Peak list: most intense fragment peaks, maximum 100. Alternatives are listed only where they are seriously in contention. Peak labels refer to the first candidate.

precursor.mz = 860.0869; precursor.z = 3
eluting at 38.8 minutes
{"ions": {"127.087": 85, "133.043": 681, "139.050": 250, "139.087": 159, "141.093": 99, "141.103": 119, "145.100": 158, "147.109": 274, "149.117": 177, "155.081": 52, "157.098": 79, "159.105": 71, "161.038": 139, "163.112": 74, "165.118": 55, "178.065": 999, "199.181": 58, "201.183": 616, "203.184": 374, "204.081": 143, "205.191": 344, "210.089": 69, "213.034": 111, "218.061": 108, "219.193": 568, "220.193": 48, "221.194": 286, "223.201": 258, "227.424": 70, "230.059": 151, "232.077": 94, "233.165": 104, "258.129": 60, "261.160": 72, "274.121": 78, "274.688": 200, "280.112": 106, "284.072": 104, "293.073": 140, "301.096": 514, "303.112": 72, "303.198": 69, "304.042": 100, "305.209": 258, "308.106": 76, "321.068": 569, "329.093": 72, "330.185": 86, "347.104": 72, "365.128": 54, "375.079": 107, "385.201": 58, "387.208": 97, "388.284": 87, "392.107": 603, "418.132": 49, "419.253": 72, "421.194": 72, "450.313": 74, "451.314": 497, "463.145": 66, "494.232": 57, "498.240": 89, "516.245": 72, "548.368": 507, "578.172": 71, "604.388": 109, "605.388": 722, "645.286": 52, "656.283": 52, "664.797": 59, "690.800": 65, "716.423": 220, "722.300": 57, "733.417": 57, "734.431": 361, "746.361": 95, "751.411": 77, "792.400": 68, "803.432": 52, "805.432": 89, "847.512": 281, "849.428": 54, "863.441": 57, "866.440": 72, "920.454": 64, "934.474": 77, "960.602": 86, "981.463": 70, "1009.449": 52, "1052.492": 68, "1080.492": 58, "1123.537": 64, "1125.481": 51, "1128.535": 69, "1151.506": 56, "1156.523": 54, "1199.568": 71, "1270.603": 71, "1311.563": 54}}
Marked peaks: 451.314 [y1], 548.368 [y2], 274.688 [y2 2+], 605.388 [y3], 303.198 [y3 2+], 734.431 [y4], 847.512 [y5], 960.602 [y6], 321.068 [b2], 392.107 [b3], 463.145 [b4], 578.172 [b5], 1125.481 [b7], 1311.563 [b9], 656.283 [b9 2+], 716.423 [y4-H2O], 133.043 [a1], 293.073 [a2], 303.112 [int. C(+57.02)AA], 365.128 [int. GC(+57.02)F], 792.400 [int. DDK(+304.21)E], 305.209 [tag ion]
Top hit: C(+57.02)C(+57.02)AADDK(+304.21)EGC(+57.02)FLLEGPK(+304.21) 0.99
Modified residues: carbamidomethylation on C1, carbamidomethylation on C2, an iTRAQ 8-plex tag on K7, carbamidomethylation on C10 and an iTRAQ 8-plex tag on K17
Chemical formula: C95[13C]14H176N28[15N]2O35S3
Monoisotopic mass: 2577.2487 Da
Error: -3.8 ppm
Observed mass: 2577.239 Da
Stretches of unproven order: D6-K7, E8-G9, C10-F11

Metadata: The sample was sourced from Capra hircus. Recorded for this sample: strain: Anhui white goat; material: ovary; itraq mix: prepubertal and pubertal ovaries. Proteolytic enzyme: trypsin. The instrument in this experiment was Q Exactive HF.